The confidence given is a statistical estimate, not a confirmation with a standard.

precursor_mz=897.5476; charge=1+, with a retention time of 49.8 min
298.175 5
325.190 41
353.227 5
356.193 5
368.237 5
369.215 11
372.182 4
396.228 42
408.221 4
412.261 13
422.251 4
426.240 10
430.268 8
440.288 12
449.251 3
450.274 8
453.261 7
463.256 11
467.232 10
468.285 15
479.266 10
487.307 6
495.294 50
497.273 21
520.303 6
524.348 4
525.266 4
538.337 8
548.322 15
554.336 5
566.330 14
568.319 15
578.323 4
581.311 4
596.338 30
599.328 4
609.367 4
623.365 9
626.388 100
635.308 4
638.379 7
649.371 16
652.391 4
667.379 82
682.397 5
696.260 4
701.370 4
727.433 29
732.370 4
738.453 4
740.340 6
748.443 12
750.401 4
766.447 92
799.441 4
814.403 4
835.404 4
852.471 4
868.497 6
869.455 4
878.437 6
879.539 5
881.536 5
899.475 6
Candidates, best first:
  AVTPVQAVI (0.99)
PTMs: none | Elemental formula: C41H72N10O12 | Precursor mass error: +8.0 ppm | Explained intensity: 69% | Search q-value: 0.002 | Protein match: Anaphase-promoting complex subunit 2 (ANAPC2, Q9UJX6) | Residues: 658-666 | Protein's organism: Homo sapiens
Peaks accounted for: 430.268: y4, 626.388: y6 +PV, 727.433: y7 +T, 369.215: b4, 468.285: b5 +V, 596.338: b6 +Q, 667.379: b7 +A, 766.447: b8 +V, 412.261: y4-H2O, 609.367: y6-NH3, 450.274: b5-H2O, 578.323: b6-H2O, 649.371: b7-H2O, 748.443: b8-H2O, 440.288: a5, 738.453: a8, 879.539: parent-H2O, 298.175: int. VTP, 325.190: int. PVQ, 396.228: int. PVQA, 426.240: int. TPVQ, 495.294: int. PVQAV

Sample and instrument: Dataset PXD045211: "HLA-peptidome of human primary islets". Origin (species): Homo sapiens. The sample: material: pancreatic islets; clinical group: non-diabetic donor; treatment: none (untreated); extract: HLA class I-bound peptides (W6/32 immunoprecipitation). A protease was not used on the sample before the peptides were measured. The instrument was timsTOF SCP.